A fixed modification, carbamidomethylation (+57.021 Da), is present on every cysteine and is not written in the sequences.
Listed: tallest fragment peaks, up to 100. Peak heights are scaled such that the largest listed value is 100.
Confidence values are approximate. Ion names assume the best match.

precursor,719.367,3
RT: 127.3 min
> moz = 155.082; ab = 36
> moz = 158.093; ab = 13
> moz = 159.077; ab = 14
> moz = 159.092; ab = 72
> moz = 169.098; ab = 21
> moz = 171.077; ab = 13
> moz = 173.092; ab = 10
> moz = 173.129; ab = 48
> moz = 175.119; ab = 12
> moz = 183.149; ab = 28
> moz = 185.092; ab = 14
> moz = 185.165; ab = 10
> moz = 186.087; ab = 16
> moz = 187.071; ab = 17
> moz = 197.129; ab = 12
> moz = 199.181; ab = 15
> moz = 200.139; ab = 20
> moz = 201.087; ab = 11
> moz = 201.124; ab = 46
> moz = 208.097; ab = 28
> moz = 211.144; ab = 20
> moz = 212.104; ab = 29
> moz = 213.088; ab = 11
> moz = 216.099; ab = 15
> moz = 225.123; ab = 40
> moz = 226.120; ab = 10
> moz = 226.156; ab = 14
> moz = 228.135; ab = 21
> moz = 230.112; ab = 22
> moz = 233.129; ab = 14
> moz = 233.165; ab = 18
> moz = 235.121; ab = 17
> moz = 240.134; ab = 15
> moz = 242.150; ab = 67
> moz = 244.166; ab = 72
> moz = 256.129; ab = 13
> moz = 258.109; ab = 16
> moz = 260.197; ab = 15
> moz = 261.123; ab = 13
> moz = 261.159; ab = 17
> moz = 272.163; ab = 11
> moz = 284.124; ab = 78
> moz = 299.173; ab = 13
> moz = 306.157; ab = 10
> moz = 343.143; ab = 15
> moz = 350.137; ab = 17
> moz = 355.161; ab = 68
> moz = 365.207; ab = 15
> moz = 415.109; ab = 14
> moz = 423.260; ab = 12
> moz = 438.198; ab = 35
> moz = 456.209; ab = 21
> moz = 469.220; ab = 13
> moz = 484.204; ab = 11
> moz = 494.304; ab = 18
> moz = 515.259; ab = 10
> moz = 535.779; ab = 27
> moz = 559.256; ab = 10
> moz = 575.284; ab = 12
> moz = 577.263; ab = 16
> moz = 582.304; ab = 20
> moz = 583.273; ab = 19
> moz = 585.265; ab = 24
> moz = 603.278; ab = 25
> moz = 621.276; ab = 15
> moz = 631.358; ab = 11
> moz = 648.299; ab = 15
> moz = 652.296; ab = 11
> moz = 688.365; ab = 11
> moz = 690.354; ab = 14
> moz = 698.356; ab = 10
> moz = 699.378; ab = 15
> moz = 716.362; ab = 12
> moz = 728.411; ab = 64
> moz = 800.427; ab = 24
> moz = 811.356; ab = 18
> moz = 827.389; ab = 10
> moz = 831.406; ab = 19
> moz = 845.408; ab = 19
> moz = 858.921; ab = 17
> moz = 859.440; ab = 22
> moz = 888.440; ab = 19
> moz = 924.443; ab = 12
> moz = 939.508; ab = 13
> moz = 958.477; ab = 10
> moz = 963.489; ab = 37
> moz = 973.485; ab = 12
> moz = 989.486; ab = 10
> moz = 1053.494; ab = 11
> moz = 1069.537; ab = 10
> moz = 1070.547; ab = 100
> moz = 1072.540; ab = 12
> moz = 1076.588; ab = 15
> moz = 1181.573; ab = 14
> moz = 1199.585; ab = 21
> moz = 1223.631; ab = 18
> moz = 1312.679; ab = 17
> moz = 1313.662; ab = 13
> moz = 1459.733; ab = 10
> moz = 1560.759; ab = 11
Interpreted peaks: 260.197 y2+ +LK, 423.260 y3+ +Y, 494.304 y4+ +A, 631.358 y5+ +H, 728.411 y6+ +P, 859.440 y7+ +M, 973.485 y8+ +N, 1070.547 y9+ +P, 535.779 y9++, 1199.585 y10+ +E, 1312.679 y11+ +L, 1459.733 y12+ +F, 1560.759 y13+ +T, 242.150 b2+ +LQ, 1181.573 y10-H2O+, 225.123 b2-NH3+, 827.389 b8-NH3+, 939.508 b9-H2O+, 1069.537 b10-NH3+, 858.921 b16-NH3++, 258.109 int. GEA, 284.124 int. PGE, 306.157 int. PHA, 343.143 int. PNM, 355.161 int. PGEA, 456.209 int. PGEAT, 469.220 int. PHAY, 582.304 int. PHAYL, 603.278 int. PGEATF
ID: LQPGEATFLEPNMPHAYLK
Certainty: 0.99
Mods: none
Elemental formula: C99H150N24O28S
Calculated mass: 2155.0772 Da
Matched intensity: 37%
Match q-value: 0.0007
Protein match: Probable mannose-6-phosphate isomerase (ZK632.4, P34650)
Location: 245-263
Order not fixed by the main ion series: L1-Q2, P3-A6, L18-K19

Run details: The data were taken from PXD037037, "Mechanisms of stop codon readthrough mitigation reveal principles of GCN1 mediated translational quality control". The study covers Caenorhabditis elegans and Homo sapiens. enzyme=trypsin. Run on Q Exactive HF, fragmented with HCD.